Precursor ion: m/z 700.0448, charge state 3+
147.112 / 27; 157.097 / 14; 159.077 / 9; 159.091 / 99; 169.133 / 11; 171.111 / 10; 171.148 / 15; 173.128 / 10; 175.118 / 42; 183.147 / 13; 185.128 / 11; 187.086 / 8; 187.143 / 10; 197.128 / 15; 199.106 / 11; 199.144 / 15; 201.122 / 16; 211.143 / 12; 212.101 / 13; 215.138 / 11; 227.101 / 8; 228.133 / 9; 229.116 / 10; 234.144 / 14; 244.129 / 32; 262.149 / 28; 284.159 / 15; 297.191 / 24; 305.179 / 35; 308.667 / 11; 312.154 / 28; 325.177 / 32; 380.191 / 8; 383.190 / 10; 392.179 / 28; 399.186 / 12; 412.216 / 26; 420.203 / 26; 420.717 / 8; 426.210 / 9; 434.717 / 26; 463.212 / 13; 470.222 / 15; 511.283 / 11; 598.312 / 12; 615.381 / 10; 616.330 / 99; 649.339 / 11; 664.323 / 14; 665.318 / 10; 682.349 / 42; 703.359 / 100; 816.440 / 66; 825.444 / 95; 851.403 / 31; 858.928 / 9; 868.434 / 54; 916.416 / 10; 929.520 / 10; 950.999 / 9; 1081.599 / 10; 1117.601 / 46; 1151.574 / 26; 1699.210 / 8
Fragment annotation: 147.11 (y(1) +K), 234.14 (y(2) +S), 305.18 (y(3) +A), 420.20 (y(4) +D), 616.33 (y(6) +PV), 308.67 (y(6)(2+)), 703.36 (y(7) +S), 816.44 (y(8) +L), 929.52 (y(9) +L), 1117.60 (y(11) +ST), 212.10 (b(3) +PGG), 412.22 (b(5) +LS), 511.28 (b(6) +V), 682.35 (b(8) +GN), 868.43 (b(9) +W), 598.31 (y(6)-H2O), 665.32 (b(8)-NH3), 851.40 (b(9)-NH3), 1151.57 (b(12)-H2O), 157.10 (int VG), 159.08 (int AS), 169.13 (int PV-CO), 171.11 (int GL), 173.13 (int LS-CO), 187.14 (int TL-CO), 197.13 (int PV), 201.12 (int LS), 215.14 (int TL), 228.13 (int GGL), 244.13 (int SVG), 284.16 (int SPV), 312.15 (int PVD), 383.19 (int PVDA), 399.19 (int SPVD), 470.22 (int PVDAS), 159.09 (imm. W)
Possible identities:
- PGGLSVGNWISTLLSPVDASK (confident)
Modifications: none | Calculated monoisotopic mass: 2097.1106 Da | Intensity explained: 66% | Backbone bonds with an ion: 14 of 20 | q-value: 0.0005 | Observed mass: 2097.113 Da | Residues whose order the peaks leave open: P1-G3, L4-S5, G7-N8, S11-T12, P16-V17

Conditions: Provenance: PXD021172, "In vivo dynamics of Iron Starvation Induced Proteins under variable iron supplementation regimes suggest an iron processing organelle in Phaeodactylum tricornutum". The sample was taken from Phaeodactylum tricornutum. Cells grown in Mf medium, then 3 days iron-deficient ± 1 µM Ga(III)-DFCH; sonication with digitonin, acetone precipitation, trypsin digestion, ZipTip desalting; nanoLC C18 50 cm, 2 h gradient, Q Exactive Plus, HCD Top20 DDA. Conditions of this sample: material: cells. The proteins were cleaved with trypsin. The mass spectrometer used for acquisition was Q Exactive Plus.